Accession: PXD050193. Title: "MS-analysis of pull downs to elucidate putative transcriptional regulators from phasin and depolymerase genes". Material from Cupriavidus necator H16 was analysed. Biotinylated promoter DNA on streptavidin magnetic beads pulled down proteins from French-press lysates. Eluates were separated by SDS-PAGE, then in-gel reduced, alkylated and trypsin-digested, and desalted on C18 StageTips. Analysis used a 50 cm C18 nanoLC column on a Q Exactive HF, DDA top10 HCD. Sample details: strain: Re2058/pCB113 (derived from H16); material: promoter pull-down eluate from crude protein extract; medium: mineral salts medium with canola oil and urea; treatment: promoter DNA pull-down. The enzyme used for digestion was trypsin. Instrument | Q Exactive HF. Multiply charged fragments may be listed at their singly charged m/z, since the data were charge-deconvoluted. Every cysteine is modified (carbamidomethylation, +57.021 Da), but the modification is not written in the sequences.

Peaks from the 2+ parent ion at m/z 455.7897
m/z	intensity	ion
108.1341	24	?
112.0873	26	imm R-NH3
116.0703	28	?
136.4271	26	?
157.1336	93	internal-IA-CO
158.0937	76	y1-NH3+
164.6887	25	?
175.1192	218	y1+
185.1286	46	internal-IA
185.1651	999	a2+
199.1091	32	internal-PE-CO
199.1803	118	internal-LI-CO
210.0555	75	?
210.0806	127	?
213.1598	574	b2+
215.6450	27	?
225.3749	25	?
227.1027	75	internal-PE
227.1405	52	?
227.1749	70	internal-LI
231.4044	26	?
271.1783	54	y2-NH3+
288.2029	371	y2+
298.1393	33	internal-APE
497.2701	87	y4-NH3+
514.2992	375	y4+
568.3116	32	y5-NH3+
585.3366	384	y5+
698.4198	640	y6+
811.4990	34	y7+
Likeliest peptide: VLIAPELR
Confidence: 0.99
Calculated monoisotopic mass: 909.5648 Da
Precursor mass error: +0.1 ppm
Protein match: Transcriptional regulator MraZ (mraZ, A0AAE6DH78)
Location: 88-95
Taxon: Cupriavidus necator
Observed mass: 909.565 Da
Residues whose order the peaks leave open: P5-E6